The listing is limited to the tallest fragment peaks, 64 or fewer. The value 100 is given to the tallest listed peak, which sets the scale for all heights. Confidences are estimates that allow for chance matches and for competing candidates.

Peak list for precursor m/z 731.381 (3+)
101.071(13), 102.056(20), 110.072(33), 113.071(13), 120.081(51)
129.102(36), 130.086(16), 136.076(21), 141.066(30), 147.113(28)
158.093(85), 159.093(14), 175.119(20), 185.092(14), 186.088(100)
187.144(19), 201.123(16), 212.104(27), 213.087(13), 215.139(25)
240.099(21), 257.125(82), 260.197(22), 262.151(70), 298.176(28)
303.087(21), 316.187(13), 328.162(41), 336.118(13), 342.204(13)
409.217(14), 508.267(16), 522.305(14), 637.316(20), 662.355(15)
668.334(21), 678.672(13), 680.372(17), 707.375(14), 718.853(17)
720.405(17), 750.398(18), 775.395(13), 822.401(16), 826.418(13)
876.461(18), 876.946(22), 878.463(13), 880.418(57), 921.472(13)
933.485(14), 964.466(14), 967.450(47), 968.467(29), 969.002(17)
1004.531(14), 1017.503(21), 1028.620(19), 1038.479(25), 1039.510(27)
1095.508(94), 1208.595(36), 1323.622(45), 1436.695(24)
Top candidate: NAAALTTLLDLGASPDYKDSR
Reliability: confident
Mods: none
Theoretical neutral mass: 2191.1121 Da
Share of listed intensity explained: 55%
Bond coverage: 14 of 20
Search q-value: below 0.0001
Protein match: SH3 and multiple ankyrin repeat domains protein 3 (SHANK3, Q9BYB0)
Residues: 270-290
Measured neutral mass: 2191.121 Da
Peak annotations:
b2 186.088
y10 1095.508
a2 158.093
b3 257.125
y2 262.151
y7 880.418
y8 967.450
y12 1323.622
b4 328.162
y11 1208.595
int(LTT-H2O) 298.176
y9 1038.479
int(LT) 215.139
y13 1436.695
y5 668.334
b3-NH3 240.099
imm Y 136.076
y1 175.119
int(LT-CO) 187.144
y13 2+ 718.853
int(SP) 185.092
y14 2+ 775.395
int(LTT) 316.187
int(PD) 213.087
int(LLD) 342.204

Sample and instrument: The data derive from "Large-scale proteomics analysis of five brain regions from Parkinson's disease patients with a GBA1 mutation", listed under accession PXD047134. Sample source (organism): Homo sapiens. Sample details: material: brain tissue; clinical group: idiopathic Parkinson's disease. The protein sample was treated with trypsin for digestion. The spectra come from Q Exactive HF, and fragmentation was by HCD.